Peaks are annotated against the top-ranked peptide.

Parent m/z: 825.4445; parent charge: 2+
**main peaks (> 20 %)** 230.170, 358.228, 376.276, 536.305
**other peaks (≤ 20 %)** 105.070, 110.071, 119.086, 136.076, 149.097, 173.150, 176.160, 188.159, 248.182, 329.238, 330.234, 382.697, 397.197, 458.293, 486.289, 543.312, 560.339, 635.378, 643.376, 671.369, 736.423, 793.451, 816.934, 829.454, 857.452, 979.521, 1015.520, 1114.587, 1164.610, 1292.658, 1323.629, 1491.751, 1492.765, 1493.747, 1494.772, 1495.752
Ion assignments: 376.28 = y1 | 536.31 = y2 | 635.38 = y3 | 736.42 = y4 | 793.45 = y5 | 979.52 = y6 | 1164.61 = y8 | 1292.66 = y9 | 358.23 = b1 | 486.29 = b2 | 543.31 = b3 | 671.37 = b4 | 857.45 = b5 | 1015.52 = b7 | 1114.59 = b8 | 330.23 = a1 | 458.29 = a2 | 643.38 = a4 | 829.45 = a5 | 816.93 = p-NH3++ | 230.17 = cleaved tag
What it could be:
1) [+229.1629]-QQGQWGTVC[+57.0215]K[+229.1629], probability 0.99
Formula: C66[13C]8H118N18[15N]2O20S; Protein's organism: Canis lupus; Neutral mass: 1648.874 Da

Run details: Species sampled: Canis lupus familiaris. Sample details: material: blood plasma. Digestion protease: trypsin. Acquired on Q Exactive Plus.